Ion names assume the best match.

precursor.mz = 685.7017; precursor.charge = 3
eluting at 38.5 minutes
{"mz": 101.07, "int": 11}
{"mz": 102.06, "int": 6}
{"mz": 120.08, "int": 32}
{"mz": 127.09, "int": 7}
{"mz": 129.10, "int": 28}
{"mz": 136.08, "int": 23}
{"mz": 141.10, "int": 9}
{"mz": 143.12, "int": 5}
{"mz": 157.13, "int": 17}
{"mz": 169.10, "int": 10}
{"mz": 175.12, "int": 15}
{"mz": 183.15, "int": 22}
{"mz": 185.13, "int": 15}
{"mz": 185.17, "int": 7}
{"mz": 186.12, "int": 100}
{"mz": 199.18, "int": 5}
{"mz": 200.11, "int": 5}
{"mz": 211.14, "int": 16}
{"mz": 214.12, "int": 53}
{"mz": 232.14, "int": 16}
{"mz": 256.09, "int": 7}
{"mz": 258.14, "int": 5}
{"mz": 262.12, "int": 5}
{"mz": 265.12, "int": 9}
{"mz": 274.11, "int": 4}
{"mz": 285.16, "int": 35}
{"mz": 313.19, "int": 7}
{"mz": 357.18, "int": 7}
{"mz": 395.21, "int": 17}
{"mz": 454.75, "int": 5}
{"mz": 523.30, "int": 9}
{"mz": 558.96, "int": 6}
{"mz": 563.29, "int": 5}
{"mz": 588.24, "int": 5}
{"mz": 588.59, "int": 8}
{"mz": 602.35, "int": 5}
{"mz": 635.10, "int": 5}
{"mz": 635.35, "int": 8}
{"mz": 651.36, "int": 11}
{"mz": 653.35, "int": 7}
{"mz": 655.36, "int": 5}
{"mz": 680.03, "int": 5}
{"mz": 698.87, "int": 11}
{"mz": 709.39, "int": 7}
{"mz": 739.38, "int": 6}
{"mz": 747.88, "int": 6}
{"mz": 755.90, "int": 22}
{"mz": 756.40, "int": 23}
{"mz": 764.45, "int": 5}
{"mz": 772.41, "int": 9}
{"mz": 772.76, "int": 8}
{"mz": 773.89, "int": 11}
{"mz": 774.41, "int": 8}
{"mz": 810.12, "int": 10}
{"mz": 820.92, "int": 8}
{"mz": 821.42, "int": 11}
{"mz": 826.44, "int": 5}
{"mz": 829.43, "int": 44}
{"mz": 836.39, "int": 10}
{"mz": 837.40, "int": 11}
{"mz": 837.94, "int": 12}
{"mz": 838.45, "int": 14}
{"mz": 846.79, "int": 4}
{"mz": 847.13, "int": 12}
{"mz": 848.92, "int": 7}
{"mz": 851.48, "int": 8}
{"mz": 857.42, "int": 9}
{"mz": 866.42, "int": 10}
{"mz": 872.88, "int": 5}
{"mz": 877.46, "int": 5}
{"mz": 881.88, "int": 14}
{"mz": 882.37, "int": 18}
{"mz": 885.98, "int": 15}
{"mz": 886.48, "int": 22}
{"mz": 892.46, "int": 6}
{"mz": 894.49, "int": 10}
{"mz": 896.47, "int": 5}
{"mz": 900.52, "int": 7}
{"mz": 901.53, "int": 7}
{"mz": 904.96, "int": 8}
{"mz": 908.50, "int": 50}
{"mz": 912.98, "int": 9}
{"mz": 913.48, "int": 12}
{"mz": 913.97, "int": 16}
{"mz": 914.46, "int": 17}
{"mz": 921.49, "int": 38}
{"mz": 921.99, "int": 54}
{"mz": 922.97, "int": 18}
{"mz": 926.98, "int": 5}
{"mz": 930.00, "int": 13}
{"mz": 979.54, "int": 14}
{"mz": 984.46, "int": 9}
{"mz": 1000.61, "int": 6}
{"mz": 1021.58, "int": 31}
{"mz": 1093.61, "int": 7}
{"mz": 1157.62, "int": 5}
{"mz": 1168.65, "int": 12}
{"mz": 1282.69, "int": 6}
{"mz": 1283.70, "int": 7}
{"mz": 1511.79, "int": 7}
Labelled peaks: immonium Q = 101.07; immonium F = 120.08; immonium Y = 136.08; internal AL-CO = 157.13; y1 = 175.12; internal AL = 185.13; a2 = 186.12; b2 = 214.12; y2 = 232.14; internal LGS = 258.14; internal FN = 262.12; b3 = 285.16; y3 = 395.21; y8 2+ = 454.75; y4 = 523.30; y5 = 651.36; precursor-NH3 3+ = 680.03; y12 2+ = 698.87; y13 2+ = 755.90; y13 2+ isotope = 756.40; y6 = 764.45; y14-NH3 2+ = 820.92; y14-NH3 2+ isotope = 821.42; y14 2+ = 829.43; y7 = 851.48; y15-NH3 2+ = 877.46; y15 2+ = 885.98; y15 2+ isotope = 886.48; y8 = 908.50; y16-NH3 2+ = 912.98; y16-NH3 2+ isotope = 913.48; y16 2+ = 921.49; y16 2+ isotope = 921.99; y9 = 1021.58; y10 = 1168.65; y11 = 1282.69; y11 isotope = 1283.70
First choice: NVALFNNNFLGSIQKYGR - near certain
Modified residues: none
Formula: C93H143N27O26
Calculated mass: 2054.0698 Da
Matched intensity: 58%
Cleavages seen: 16 of 17
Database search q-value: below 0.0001
From protein: Heterodisulfide reductase subunit C (SAMN02745219_00922, A0A1M6DI86)
Precursor neutral mass: 2054.083 Da

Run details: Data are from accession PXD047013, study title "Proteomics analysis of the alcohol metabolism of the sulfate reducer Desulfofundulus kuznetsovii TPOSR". This one is from Desulfofundulus sp. TPOSR. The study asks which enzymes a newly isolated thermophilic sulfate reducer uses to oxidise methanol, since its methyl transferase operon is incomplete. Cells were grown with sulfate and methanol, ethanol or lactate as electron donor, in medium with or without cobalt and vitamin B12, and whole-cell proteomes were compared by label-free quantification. Sample details: strain: TPOSR (DSM 110707); genome: GCF_011393055.1; material: cells; treatment: lactate (20 mM) as electron donor; time: mid-exponential phase. Digestion: trypsin. Instrument: Orbitrap Exploris 480 (fragmentation by HCD).